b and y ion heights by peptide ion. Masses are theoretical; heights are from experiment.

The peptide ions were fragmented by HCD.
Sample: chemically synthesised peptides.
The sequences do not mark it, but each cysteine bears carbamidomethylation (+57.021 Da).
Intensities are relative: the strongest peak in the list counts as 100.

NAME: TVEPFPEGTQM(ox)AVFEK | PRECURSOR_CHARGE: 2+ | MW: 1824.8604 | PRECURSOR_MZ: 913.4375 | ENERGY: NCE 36
                 mz  Relative intensity                 Ion
-----------------------------------------------------------
            147.113                  26                  y1
            201.123                 100                  b2
            276.155                  17                  y2
            330.166                  16                  b3
            423.224                  51                  y3
            427.219                   9                  b4
            485.239                   1                y8^2
            522.292                  15                  y4
            574.287                   3                  b5
            593.329                  21                  y5
            626.798                  71               y11^2
            700.332                   8               y12^2
            740.365                  14                  y6
            868.423                   7                  y7
            969.471                   6                  y8
           1026.492                  37                  y9
           1155.535                  14                 y10
           1252.588                  52                 y11
           1399.656                   6                 y12
           1496.709                   3                 y13
//

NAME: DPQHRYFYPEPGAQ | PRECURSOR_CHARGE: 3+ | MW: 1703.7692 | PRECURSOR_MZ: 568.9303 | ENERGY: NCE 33
                 mz  Relative intensity                 Ion
-----------------------------------------------------------
            147.076                 100                  y1
            213.087                   2                  b2
            218.114                  18                  y2
            275.135                   3                  y3
            341.146                   2                  b3
            372.188                  17                  y4
            399.188                   3                b6^2
            472.722                  10                b7^2
            478.204                   1                  b4
            554.254                  27                b8^2
            602.780                   6                b9^2
            634.306                   1                  b5
            667.302                  22               b10^2
            715.828                   2               b11^2
            744.339                  10               b12^2
            779.857                   1               b13^2
            944.437                   4                  b7
           1107.501                   9                  b8
//

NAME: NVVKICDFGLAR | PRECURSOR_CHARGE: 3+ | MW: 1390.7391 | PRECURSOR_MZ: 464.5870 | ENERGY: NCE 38
                 mz  Relative intensity                 Ion
-----------------------------------------------------------
            175.119                  40                  y1
            180.124                   1                y3^2
            214.119                  12                  b2
            246.156                  25                  y2
            313.187                   2                  b3
            359.240                  14                  y3
            416.262                 100                  y4
            540.287                  17                y9^2
            563.330                  78                  y5
            589.821                   2               y10^2
            678.357                  26                  y6
            838.388                  77                  y7
            951.472                  73                  y8
           1079.567                   4                  y9
//